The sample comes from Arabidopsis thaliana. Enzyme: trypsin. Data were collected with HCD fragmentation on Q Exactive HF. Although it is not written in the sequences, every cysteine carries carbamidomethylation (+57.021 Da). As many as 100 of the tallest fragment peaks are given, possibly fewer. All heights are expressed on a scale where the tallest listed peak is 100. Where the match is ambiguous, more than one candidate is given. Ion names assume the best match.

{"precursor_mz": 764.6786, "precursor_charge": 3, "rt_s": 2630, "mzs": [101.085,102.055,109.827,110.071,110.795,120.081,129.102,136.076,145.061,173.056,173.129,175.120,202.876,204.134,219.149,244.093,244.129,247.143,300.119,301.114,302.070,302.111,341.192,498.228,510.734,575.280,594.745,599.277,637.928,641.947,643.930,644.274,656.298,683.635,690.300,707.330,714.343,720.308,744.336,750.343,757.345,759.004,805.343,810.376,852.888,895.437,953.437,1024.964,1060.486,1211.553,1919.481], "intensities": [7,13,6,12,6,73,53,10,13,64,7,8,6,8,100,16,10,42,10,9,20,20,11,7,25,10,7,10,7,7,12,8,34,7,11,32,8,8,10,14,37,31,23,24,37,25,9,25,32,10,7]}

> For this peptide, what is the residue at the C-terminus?
Arginine (R).

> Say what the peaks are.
{"y1 +R": 175.120, "y5": 575.280, "y6 +D": 690.300, "y7 +D": 805.343, "y9 2+ +SK": 510.734, "y14 2+": 810.376, "y16 2+ +GI": 895.437, "y19 2+ +GSD": 1024.964, "y20 2+ +A": 1060.486, "y20 3+": 707.330, "b1 +[+43.0058]-E": 173.056, "b2 +A": 244.093, "b3 +G": 301.114, "a1": 145.061, "precursor-NH3 3+": 759.004, "imm E": 102.055}

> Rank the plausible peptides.
[+43.0058]-EAGSDGINKVEESKDDEEAAR (prob. 90%)